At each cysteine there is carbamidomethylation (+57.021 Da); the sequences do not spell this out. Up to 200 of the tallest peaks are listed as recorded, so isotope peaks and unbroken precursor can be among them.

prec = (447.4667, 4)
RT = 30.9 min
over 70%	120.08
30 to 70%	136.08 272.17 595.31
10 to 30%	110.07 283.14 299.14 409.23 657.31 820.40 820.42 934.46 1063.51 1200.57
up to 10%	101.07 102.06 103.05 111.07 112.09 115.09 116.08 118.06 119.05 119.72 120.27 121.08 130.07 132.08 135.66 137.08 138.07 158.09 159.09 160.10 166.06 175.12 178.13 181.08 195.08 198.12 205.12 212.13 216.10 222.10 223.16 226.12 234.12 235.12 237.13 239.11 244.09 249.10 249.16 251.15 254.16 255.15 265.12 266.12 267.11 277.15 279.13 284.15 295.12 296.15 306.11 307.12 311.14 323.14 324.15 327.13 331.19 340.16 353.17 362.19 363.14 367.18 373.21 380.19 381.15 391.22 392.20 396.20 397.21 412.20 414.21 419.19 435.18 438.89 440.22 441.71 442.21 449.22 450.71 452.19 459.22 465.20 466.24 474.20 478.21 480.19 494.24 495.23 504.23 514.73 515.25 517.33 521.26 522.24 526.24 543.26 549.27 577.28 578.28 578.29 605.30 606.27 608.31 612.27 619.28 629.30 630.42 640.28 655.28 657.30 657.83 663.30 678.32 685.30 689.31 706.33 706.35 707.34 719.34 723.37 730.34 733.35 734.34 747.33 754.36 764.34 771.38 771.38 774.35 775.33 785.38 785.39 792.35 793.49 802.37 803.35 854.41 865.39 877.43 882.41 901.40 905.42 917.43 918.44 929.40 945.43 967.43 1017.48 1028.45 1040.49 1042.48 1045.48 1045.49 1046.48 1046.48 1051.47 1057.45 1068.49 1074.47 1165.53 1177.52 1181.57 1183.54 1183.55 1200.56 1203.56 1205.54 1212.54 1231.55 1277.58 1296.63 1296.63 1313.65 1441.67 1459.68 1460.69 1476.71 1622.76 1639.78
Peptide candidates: {"FYYLHENPQWHPR": 0.99}
Chemical formula: C86H111N23O20; Monoisotopic mass: 1785.8376 Da; Error: +0.1 ppm; Bonds covered: 12 of 12; Source protein: Vitellogenin-1 (A0A1Z5LIL2); Taxon: Ornithodoros moubata; Neutral mass: 1785.838 Da; Order not fixed by the main ion series: none
Peak annotations:
  101.07 imm(Q)
  102.06 imm(E)
  110.07 imm(H)
  112.09 imm(R-NH3)
  120.08 imm(F)
  121.08 imm(F) M+1
  136.08 imm(Y)
  137.08 imm(Y) M+1
  158.09 y1-NH3
  159.09 imm(W)
  160.10 imm(W) M+1
  175.12 y1
  198.12 internal PQ-CO
  205.12 y3^2
  216.10 internal EN-CO
  223.16 internal LH-CO
  226.12 internal PQ
  239.11 internal HE-CO
  244.09 internal EN
  249.16 internal YL-CO
  251.15 internal LH
  254.16 y2-H2O
  255.15 y2-NH3
  267.11 internal HE
  272.17 y2
  277.15 internal YL
  283.14 a2
  284.15 a2 M+1
  296.15 internal WH-CO
  299.14 internal YY-CO
  311.14 b2
  324.15 internal WH
  327.13 internal YY
  340.16 internal NPQ
  362.19 y5^2
  363.14 internal HEN-H2O
  380.19 internal LHE
  381.15 internal HEN
  391.22 y3-H2O
  392.20 y3-NH3
  409.23 y3
  412.20 internal PQW
  414.21 internal YLH
  440.22 internal YYL
  459.22 y7-NH3^2
  474.20 b3
  478.21 internal HENP
  494.24 internal LHEN
  543.26 internal YLHE
  577.28 internal YYLH
  578.28 internal YYLH M+1
  578.29 y4-NH3
  595.31 y4
  706.33 b5-H2O
  706.35 y5-NH3
  707.34 b5-H2O M+1
  723.37 y5
  730.34 y11-NH3^2
  820.40 y12^2
  820.42 y6
  917.43 y7-NH3
  918.44 y7-NH3 M+1
  934.46 y7
  967.43 b7
  1045.49 y8-H2O
  1046.48 y8-H2O M+1
  1063.51 y8
  1183.54 y9-NH3
  1200.57 y9
  1296.63 y10-NH3
  1313.65 y10
  1459.68 y11-NH3
  1460.69 y11-NH3 M+1
  1476.71 y11
  1622.76 y12-NH3
  1639.78 y12

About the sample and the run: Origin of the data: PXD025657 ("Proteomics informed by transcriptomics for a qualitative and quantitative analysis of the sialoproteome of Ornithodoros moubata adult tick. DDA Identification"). Sample organism: Ornithodoros moubata. Saliva of adult Ornithodoros moubata ticks was analysed separately for females and males to characterise the salivary proteome. Three biological replicate saliva pools per sex were run by label-free DDA LC-MS/MS. The protease here was trypsin. Instrument | TripleTOF 6600.